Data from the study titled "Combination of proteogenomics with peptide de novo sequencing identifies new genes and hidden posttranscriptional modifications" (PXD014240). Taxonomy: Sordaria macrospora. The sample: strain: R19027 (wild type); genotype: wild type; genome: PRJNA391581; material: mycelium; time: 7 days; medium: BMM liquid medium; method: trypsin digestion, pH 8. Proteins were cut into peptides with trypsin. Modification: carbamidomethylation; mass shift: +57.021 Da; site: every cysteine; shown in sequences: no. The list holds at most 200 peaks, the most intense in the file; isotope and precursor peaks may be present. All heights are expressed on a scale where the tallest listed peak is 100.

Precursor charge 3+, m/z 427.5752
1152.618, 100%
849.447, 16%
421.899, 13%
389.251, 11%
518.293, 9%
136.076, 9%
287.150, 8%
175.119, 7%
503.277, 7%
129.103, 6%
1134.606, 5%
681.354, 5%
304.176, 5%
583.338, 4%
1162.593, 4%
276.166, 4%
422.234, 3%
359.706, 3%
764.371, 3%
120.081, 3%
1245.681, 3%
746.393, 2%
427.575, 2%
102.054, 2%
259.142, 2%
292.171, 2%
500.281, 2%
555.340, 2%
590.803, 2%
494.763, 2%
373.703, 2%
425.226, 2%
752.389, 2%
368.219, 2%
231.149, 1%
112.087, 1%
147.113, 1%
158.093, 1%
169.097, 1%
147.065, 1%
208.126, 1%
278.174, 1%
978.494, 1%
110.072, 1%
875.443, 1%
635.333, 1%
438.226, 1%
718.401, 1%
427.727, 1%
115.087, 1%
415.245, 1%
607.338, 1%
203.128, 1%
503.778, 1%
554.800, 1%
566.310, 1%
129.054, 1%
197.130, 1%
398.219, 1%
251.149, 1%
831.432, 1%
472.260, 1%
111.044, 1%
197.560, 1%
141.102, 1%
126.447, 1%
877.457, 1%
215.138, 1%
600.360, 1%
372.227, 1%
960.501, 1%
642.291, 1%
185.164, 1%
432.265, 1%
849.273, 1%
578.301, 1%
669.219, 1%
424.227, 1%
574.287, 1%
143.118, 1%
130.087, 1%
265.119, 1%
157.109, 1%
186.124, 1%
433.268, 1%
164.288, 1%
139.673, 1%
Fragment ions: y1+ 175.119; y3+ 389.251; y4+ 518.293; y5+ 681.354; y6+ 752.389; y7+ 849.447; y7++ 425.226; y9+ 1152.618; b2+ 276.166; b3+ 432.265; b5+ 600.360; b8++ 503.277; y1-H2O+ 157.109; y1-NH3+ 158.093; y3-NH3+ 372.227; y3-H2O++ 186.124; y4-H2O+ 500.281; y7-H2O+ 831.432; y9-H2O+ 1134.606; b2-NH3+ 259.142; b3-NH3+ 415.245; b3-NH3++ 208.126; b5-NH3+ 583.338; b5-NH3++ 292.171; b6-NH3+ 746.393; b6-NH3++ 373.703; b7-NH3+ 875.443; b7-NH3++ 438.226; b8-NH3++ 494.763; parent-NH3+++ 421.899; parent+++ 427.575; int. PA-CO 141.102; int. PA 169.097; int. LT-H2O 197.130; int. LT 215.138; int. FR 304.176; int. PAYEL 574.287; imm E 102.054; imm R-NH3 112.087; imm F 120.081; imm Y 136.076; parent-NH3+++ isotope 422.234; b8++ isotope 503.778
Best hit: KFRPAYELTR
Est. probability: 99%
Alternative assignments: n/a
Calculated monoisotopic mass: 1279.7037 Da
Share of listed intensity explained: 81%
Bonds covered: 9 of 9
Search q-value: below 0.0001
Precursor neutral mass: 1279.704 Da
Residues whose order the peaks leave open: none